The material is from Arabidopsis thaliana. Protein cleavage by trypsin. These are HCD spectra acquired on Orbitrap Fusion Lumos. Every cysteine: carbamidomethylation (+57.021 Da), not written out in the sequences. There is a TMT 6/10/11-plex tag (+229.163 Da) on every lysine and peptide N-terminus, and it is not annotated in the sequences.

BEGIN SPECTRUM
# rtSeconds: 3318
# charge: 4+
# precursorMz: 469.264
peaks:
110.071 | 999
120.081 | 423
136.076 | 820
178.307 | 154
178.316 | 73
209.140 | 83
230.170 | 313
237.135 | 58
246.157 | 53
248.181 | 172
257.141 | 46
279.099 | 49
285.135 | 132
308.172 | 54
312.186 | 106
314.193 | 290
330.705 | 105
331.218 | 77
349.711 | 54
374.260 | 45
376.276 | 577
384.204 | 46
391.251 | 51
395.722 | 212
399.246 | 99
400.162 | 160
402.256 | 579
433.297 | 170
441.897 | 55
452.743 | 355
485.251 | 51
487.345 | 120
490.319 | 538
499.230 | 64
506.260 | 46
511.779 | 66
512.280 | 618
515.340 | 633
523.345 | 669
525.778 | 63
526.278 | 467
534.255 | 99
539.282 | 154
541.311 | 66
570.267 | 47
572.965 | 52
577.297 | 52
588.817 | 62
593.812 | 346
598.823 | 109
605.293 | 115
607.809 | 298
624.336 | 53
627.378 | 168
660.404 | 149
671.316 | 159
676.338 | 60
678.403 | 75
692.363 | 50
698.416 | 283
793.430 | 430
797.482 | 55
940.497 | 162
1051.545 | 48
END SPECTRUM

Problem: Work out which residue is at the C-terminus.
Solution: K, lysine.

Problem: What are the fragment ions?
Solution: y1 = 376.276 | y2 = 433.297 | y3 = 490.319 | y4 = 627.378 | y4(2+) = 314.193 | y5 = 698.416 | y5(2+) = 349.711 | y6 = 797.482 | y6(2+) = 399.246 | y7(3+) = 312.186 | y8(2+) = 541.311 | y9(2+) = 598.823 | b1 = 331.218 | b2 = 402.256 | b3 = 515.340 | b4 = 678.403 | b5 = 793.430 | b6 = 940.497 | b7(2+) = 539.282 | b8(2+) = 588.817 | b9(2+) = 624.336 | a2 = 374.260 | a3 = 487.345 | int(HV-CO) = 209.140 | int(HV) = 237.135 | int(FH-CO) = 257.141 | int(YD) = 279.099 | int(FH) = 285.135 | int(HVA) = 308.172 | int(FHV) = 384.204 | int(DFH) = 400.162 | int(DFHV) = 499.230 | immonium H = 110.071 | immonium F = 120.081 | immonium Y = 136.076 | intact tag = 230.170

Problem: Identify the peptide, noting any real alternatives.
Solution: TALYDFHVAHGGK
Confidence: firm, 99%
Close rivals: none found

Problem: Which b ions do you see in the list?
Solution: b1, b2, b3, b4, b5, b6, b7, b8 and b9.

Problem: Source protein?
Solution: Aminomethyltransferase, mitochondrial (GDCST, O65396), residues 39 to 51 (other genes whose proteins hold it: 1).